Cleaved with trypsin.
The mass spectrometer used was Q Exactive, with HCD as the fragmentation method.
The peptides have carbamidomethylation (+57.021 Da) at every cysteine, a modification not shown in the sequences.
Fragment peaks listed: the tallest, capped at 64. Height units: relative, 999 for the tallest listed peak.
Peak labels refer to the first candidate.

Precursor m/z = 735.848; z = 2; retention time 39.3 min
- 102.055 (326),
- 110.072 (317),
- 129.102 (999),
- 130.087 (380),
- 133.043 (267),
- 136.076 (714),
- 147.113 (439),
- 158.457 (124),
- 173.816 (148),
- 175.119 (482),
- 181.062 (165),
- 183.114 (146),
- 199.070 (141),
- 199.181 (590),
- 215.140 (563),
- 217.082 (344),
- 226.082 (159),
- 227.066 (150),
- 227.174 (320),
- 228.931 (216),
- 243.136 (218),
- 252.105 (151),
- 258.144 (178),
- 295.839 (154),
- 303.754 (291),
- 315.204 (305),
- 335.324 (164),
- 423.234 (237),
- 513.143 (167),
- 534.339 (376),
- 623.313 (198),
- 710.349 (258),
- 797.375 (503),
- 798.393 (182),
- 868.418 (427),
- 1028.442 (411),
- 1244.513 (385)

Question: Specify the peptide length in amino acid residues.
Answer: The peptide is 13 residues long.

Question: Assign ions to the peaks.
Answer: 175.119 = y(1); 423.234 = y(3); 623.313 = y(5); 710.349 = y(6); 797.375 = y(7); 868.418 = y(8); 1028.442 = y(9); 1244.513 = y(11); 227.174 = b(2); 199.181 = a(2); 102.055 = imm. E; 133.043 = imm. C(cam)

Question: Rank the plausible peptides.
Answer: LLSECASSAEFTR
ID confidence: high, 99%

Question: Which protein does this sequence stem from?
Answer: Protein transport protein Sec31A (Sec31, A0A0B4LEZ1), residues 667 to 679.

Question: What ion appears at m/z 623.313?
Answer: m/z 623.313 is assigned as y(5), that is, the last 5 residues (AEFTR), charge 1+.

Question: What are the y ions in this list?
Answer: y1, y3, y5, y6, y7, y8, y9 and y11.

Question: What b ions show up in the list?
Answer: b2.